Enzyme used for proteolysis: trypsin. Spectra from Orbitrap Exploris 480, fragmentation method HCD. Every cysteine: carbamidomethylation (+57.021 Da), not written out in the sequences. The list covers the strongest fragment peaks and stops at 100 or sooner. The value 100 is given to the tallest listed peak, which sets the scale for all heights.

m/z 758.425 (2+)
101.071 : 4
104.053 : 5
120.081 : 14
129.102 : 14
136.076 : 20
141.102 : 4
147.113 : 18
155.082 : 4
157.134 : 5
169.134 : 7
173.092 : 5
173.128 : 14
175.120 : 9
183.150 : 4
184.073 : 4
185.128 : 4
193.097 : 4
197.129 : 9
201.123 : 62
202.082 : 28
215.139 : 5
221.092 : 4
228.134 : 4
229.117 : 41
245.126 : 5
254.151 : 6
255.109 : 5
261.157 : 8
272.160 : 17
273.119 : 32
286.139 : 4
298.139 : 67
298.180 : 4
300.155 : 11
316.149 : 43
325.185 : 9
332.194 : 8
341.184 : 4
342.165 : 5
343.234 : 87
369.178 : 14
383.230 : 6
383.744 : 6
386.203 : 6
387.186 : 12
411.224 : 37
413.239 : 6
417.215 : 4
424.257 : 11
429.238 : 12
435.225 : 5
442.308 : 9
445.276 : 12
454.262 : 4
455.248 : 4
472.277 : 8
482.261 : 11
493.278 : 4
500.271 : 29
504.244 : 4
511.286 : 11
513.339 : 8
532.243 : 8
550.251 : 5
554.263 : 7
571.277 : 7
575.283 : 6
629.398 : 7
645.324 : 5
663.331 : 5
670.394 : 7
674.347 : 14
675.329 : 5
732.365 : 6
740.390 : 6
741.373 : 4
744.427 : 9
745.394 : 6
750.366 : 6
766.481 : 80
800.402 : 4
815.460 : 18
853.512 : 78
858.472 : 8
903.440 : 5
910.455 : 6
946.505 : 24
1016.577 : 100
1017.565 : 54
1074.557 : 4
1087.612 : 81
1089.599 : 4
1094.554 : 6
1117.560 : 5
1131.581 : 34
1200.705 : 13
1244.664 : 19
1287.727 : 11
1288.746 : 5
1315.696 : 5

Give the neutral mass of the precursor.
1514.835 Da. Working: subtract the proton mass 1.00728 from the m/z, then multiply by 2.

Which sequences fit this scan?
* DLSLAYSPGVAVPVK [99%]

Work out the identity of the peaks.
y1 147.113
y3 343.234
y5 513.339
y8 766.481
y8++ 383.744
y9 853.512
y10 1016.577
y11 1087.612
y12 1200.705
y13 1287.727
b2 229.117
b3 316.149
b4 429.238
b5 500.271
b6 663.331
b7 750.366
b11 1074.557
y1-H2O 129.102
b3-H2O 298.139
b4-H2O 411.224
b5-H2O 482.261
b6-H2O 645.324
a2 201.123
a5 472.277
int. PG 155.082
int. LA-CO 157.134
int. VP-CO 169.134
int. LA 185.128
int. VP 197.129
int. GVA 228.134
int. PGV 254.151
int. SLA 272.160
int. PGVA 325.185
int. SPGV 341.184
int. PGVAV 424.257
int. SLAY 435.225
immonium Y 136.076
Probable second peptide in the scan: NSALNAMADAILANK, charge 2, m/z 758.89; its peaks: b2 202.082, y2 261.157, b3 273.119, y3 332.194, b4 386.203, y4 445.276, y6 629.398, y7 744.427, y8 815.460, y9 946.505, y11 1131.581, y12 1244.664, y13 1315.696